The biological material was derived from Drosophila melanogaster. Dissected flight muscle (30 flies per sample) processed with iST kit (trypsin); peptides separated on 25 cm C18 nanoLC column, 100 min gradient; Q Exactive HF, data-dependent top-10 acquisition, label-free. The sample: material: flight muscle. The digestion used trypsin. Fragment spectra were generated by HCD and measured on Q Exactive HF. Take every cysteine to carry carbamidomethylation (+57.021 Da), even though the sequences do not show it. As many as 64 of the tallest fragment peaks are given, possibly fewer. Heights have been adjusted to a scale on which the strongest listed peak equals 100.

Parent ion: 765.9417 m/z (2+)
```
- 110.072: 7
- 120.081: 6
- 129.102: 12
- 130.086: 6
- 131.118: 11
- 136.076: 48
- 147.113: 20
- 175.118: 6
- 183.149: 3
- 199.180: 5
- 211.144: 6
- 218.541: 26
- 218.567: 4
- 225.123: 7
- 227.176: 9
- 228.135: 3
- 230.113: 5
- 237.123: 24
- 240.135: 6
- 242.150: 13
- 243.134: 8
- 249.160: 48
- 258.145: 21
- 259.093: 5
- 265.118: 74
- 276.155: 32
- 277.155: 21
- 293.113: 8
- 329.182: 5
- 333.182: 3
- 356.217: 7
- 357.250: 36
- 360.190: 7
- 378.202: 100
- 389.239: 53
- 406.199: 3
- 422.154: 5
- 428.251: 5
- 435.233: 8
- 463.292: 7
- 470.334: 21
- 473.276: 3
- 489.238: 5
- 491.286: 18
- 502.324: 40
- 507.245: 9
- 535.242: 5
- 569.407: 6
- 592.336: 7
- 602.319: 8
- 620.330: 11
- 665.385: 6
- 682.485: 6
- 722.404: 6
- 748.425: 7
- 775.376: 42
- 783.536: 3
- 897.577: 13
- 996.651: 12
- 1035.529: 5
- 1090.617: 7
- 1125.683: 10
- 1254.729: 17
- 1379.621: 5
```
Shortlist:
#1 LYEEVNTLVLPIK (firm)
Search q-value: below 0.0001; Residues whose order the peaks leave open: L1-Y2, P11-I12
Identified fragments: 129.102: y1-H2O; 130.086: y1-NH3; 136.076: Imm-Y; 147.113: y1; 249.160: a2; 277.155: b2; 329.182: int NTL; 357.250: y3; 378.202: a3; 406.199: b3; 422.154: int YEE; 428.251: int VNTL; 470.334: y4; 507.245: a4; 535.242: b4; 569.407: y5; 682.485: y6; 783.536: y7; 897.577: y8; 996.651: y9; 1125.683: y10; 1254.729: y11
Further peaks fit a co-eluting peptide: LQLGGYFHNDDFIPNEPYR, charge 3, m/z 765.70; its peaks: 175.118: y1; 242.150: b2; 435.233: y3; 775.376: y6; 1035.529: y8; 1379.621: y11